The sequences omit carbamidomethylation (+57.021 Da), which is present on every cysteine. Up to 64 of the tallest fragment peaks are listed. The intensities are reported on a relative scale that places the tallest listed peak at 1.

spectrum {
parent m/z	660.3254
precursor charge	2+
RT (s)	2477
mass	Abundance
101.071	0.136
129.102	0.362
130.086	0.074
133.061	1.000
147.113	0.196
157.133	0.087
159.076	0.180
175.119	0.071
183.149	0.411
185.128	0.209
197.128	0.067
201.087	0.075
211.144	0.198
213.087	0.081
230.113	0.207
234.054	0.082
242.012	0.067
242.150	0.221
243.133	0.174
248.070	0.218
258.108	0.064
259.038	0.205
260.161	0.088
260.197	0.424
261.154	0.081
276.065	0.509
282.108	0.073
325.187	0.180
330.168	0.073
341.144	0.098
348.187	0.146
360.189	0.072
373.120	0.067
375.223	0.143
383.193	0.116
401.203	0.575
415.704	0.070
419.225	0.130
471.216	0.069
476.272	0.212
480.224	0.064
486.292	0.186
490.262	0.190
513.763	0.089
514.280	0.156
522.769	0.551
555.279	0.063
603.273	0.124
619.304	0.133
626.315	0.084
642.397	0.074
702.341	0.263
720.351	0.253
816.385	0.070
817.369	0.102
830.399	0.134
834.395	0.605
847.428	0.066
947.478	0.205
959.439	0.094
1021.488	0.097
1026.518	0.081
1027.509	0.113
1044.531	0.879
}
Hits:
#1 SGSKENVQETQI (prob. 90%)
Modifications: none; Bonds covered: 6 of 11; Protein: Leucine-rich repeat-containing protein 4B (Lrrc4b, P0C192); Residues: 698-709; Protein's organism: Mus musculus
Peaks accounted for:
y2: 260.16
b4: 360.19
b6: 603.27
b7: 702.34
b8: 830.40
b8 2+: 415.70
b9: 959.44
b9 2+: 480.22
y2-H2O: 242.15
y2-NH3: 243.13
b5-H2O: 471.22
imm. Q: 101.07
Probably co-isolated: DCPLNTEAASNK (2+, m/z 660.30): y1 147.11, y2 261.15, b2 276.07, y3 348.19, b3 373.12, y4 419.23, y5 490.26, y6 619.30, y7 720.35, y8 834.40, y9 947.48, y10 1044.53

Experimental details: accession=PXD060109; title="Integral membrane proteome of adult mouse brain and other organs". Species of origin: Mus musculus. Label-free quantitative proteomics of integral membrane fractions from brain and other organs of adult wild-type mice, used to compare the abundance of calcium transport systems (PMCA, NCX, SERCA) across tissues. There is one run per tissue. Experimental condition: genotype: wild type; material: forebrain; extract: integral membrane fraction (carbonate-extracted); time: adult. Peptides were generated by digestion with trypsin.